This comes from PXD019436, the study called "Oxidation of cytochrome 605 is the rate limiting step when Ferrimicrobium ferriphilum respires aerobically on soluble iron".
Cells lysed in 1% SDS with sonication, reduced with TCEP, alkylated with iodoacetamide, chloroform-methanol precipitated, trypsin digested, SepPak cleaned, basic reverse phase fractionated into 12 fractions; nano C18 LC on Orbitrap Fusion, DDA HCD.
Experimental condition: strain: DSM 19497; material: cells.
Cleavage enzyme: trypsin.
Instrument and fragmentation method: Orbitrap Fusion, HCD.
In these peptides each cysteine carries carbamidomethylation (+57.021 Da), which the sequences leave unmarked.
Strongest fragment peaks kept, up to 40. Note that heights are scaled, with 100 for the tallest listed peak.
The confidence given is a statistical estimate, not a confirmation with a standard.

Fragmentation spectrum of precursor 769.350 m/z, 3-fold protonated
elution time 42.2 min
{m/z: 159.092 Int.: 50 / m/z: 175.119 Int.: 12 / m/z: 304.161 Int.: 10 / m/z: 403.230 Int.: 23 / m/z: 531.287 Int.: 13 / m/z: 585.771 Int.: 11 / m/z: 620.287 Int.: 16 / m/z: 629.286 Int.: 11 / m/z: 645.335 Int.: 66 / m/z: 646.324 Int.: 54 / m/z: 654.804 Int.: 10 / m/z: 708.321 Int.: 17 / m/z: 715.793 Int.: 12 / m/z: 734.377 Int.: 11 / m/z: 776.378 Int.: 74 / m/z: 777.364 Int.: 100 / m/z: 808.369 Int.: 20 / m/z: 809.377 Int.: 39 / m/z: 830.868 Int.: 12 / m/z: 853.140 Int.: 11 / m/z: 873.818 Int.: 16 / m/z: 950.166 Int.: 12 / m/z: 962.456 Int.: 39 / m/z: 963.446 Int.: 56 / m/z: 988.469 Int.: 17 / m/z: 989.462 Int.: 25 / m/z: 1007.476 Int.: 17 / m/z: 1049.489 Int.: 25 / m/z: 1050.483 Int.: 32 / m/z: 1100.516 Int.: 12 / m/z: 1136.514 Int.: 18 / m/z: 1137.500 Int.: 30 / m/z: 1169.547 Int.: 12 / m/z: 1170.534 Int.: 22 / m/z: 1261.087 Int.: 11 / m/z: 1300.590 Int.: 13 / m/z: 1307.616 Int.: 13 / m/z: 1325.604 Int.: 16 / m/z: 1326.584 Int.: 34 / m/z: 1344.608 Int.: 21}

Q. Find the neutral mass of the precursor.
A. M = (m/z − 1.00728) × 3 = 2305.028 Da.

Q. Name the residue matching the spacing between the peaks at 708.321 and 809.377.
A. A residue mass of 101.048, that of threonine (T), matches the observed gap of 101.056.

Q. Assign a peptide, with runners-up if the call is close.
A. FQ(+0.98)FHFTPTYSSWMNQVER, highly likely, 95%

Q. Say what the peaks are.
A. y(6)+ 776.378; y(5)+ 645.335; immonium W 159.092; y(7)+ 962.456; b(6)+ 809.377; b(11)-H2O+ 1326.584; y(8)+ 1049.489; b(8)-H2O+ 989.462; y(3)+ 403.230; b(9)+ 1170.534; b(11)+ 1344.608; y(9)+ 1136.514; b(8)+ 1007.476; b(5)+ 708.321; b(10)-H2O++ 620.287; y(4)+ 531.287; y(1)+ 175.119; b(9)++ 585.771; b(10)++ 629.286; y(2)+ 304.161

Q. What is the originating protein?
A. Integrase core domain protein (FEAC_30040, A0A0D8FQ37), residues 304 to 321 (other genes whose proteins hold it: 2).

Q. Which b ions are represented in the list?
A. b5, b6, b8, b9, b10 and b11.

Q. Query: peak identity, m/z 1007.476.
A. The ion observed at m/z 1007.476 is b(8)+. It represents the first 8 residues (FQFHFTPT), charge 1+.